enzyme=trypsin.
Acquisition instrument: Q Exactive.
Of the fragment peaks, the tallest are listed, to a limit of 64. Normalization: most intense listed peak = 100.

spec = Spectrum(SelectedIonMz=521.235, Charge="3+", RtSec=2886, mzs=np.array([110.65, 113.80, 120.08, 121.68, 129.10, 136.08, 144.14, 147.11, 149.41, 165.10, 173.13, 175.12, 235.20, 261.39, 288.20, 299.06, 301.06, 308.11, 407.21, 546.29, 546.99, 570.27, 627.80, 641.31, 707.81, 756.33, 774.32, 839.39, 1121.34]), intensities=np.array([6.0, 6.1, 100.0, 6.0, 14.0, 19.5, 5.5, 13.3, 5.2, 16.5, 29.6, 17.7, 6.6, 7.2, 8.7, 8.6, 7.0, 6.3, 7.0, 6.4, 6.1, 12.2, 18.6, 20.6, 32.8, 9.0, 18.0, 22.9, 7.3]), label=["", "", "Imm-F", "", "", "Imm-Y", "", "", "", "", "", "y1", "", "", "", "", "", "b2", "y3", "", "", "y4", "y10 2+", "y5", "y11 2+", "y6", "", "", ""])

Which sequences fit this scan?
1. FC[+57.0215]DRVQDAYTMR (0.99)

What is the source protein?
Histidine ammonia-lyase (HAL, A0A671U271), residues 417 to 428.

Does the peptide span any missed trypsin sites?
1 (after R4).